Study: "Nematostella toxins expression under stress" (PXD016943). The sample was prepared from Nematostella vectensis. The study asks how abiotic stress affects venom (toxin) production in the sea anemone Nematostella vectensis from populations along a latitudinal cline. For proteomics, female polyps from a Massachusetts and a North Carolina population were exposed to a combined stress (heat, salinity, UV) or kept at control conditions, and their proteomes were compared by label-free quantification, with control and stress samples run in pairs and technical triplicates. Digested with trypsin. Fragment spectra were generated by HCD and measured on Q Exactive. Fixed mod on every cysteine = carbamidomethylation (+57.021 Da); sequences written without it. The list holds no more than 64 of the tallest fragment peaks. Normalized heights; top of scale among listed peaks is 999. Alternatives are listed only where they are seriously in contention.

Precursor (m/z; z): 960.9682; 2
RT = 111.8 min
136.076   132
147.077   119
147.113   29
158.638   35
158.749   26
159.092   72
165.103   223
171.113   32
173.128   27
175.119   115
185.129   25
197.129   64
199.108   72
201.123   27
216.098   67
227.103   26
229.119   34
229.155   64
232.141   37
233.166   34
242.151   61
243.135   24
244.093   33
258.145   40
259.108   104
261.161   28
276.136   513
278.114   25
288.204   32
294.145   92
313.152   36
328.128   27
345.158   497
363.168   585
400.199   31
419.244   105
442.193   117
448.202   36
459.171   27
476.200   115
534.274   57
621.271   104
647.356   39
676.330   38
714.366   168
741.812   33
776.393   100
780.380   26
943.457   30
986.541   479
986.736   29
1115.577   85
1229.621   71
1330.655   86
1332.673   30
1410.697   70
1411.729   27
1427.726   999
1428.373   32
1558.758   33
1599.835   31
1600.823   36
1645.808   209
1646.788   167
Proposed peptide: FQSMPTNEPIELDMIR [99%]
Modifications: none
Chemical formula: C83H133N21O27S2
Calculated monoisotopic mass: 1919.9121 Da
Precursor mass error: +5.1 ppm
Explained intensity: 72%
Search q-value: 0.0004
Protein match: Uncharacterized protein (NEMVEDRAFT_v1g20232, A7S157)
Protein positions: 411-426
Precursor neutral mass: 1919.922 Da
Termini: one end was not made by the enzyme
Marked peaks:
136.076   132 n/a
147.077   119 n/a
147.113   29 n/a
158.638   35 n/a
158.749   26 n/a
159.092   72 n/a
165.103   223 n/a
171.113   32 internal PT-CO
173.128   27 n/a
175.119   115 y1
185.129   25 n/a
197.129   64 n/a
199.108   72 internal PT
201.123   27 internal LD-CO
216.098   67 internal QS
227.103   26 internal EP
229.119   34 internal LD
229.155   64 n/a
232.141   37 n/a
233.166   34 n/a
242.151   61 n/a
243.135   24 internal IE
244.093   33 internal NE
258.145   40 n/a
259.108   104 b2-NH3
261.161   28 n/a
276.136   513 b2
278.114   25 n/a
288.204   32 y2
294.145   92 n/a
313.152   36 internal PTN
328.128   27 n/a
345.158   497 b3-H2O
363.168   585 b3
400.199   31 n/a
419.244   105 y3
442.193   117 internal PTNE
448.202   36 n/a
459.171   27 n/a
476.200   115 b4-H2O
534.274   57 y4
621.271   104 n/a
647.356   39 y5
676.330   38 n/a
714.366   168 y12²⁺
741.812   33 n/a
776.393   100 y6
780.380   26 n/a
943.457   30 n/a
986.541   479 y8
986.736   29 n/a
1115.577   85 y9
1229.621   71 y10
1330.655   86 n/a
1332.673   30 n/a
1410.697   70 y12-NH3
1411.729   27 n/a
1427.726   999 y12
1428.373   32 n/a
1558.758   33 y13
1599.835   31 n/a
1600.823   36 n/a
1645.808   209 y14
1646.788   167 n/a